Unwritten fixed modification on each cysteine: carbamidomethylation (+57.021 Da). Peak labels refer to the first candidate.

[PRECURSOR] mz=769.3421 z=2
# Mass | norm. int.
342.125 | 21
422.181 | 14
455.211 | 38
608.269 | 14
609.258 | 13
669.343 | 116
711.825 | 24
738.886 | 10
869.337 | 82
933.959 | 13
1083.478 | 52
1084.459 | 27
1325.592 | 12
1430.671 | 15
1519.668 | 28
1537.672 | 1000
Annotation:
y3 +SCR	422.18
y6 +TCW	869.34
y7 +K(hib)	1083.48
y9 +EL	1325.59
y10++ +P	711.83
b3 +DPE	342.13
b4 +L	455.21
b5 +K(hib)	669.34
parent	1537.67
Peptide: DPELK(hib)TCWSCR (confidence 0.90)
Molecular formula: C64H100N18O22S2; Theoretical neutral mass: 1536.6701 Da; Intensity explained: 92%; Organism: Mus musculus; Neutral mass: 1536.670 Da; Residues whose order the peaks leave open: T6-W8, S9-R11

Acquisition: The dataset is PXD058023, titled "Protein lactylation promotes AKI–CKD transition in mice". The material is from Mus musculus. Sample details: material: kidney. The protease used was trypsin. The instrument was timsTOF Pro. Where isotope peaks gave a fragment's charge, it was converted to its singly charged m/z.